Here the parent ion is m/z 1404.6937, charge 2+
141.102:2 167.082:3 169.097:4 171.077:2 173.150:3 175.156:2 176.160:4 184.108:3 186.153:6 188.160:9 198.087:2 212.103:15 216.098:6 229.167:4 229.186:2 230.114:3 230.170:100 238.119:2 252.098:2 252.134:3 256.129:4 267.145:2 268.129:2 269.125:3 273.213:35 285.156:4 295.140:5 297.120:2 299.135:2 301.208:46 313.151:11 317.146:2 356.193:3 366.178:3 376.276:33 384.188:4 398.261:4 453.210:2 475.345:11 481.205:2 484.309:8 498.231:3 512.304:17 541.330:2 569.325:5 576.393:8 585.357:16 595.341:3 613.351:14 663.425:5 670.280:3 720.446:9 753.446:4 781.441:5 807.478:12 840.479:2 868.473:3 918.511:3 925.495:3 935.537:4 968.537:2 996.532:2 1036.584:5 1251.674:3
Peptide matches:
* (+229.16)-APNTPASGANGDGSMSQTQSGSTVK(+229.16) (99%)
Elemental formula: C108[13C]8H192N32[15N]2O44S
Monoisotopic mass: 2807.3761 Da
Precursor error: -1.2 ppm
Matched intensity: 85%
Bond coverage: 17 of 24
Protein: Protease 1 (P15636)
Organism: Achromobacter lyticus
Neutral mass: 2807.373 Da
Order taken from the database: P5-A6, N10-M15, S16-Q17
Peak labels:
y_1 +K(+229.16)	376.276
y_2 +V	475.345
y_3 +T	576.393
y_4 +S	663.425
y_5 +G	720.446
y_6 +S	807.478
y_7 +Q	935.537
y_8 +T	1036.584
y_10 +SQ	1251.674
b_1 +(+229.16)-A	301.208
b_2 +P	398.261
b_3 +N	512.304
b_4 +T	613.351
b_6 +PA	781.441
b_7 +S	868.473
b_8 +G	925.495
b_9 +A	996.532
y_7-17	918.511
b_4-18	595.341
a_1	273.213
a_3	484.309
a_4	585.357
a_6	753.446
a_7	840.479
a_9	968.537
int. PA-28	141.102
int. PA	169.097
int. PN-28	184.108
int. NT-18	198.087
int. PN	212.103
int. NT	216.098
int. QT	230.114
int. PAS-18	238.119
int. PAS	256.129
int. PNT-18	295.140
int. SQT-18	299.135
int. PNT	313.151
int. SQT	317.146
int. NTPA	384.188
int. PASGAN	498.231
intact tag	230.170

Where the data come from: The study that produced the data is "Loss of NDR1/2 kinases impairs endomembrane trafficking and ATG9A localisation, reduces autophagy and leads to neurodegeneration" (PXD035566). Sample origin: Mus musculus. Protease for the digest: trypsin. Instrument: Orbitrap Eclipse; fragmentation: HCD.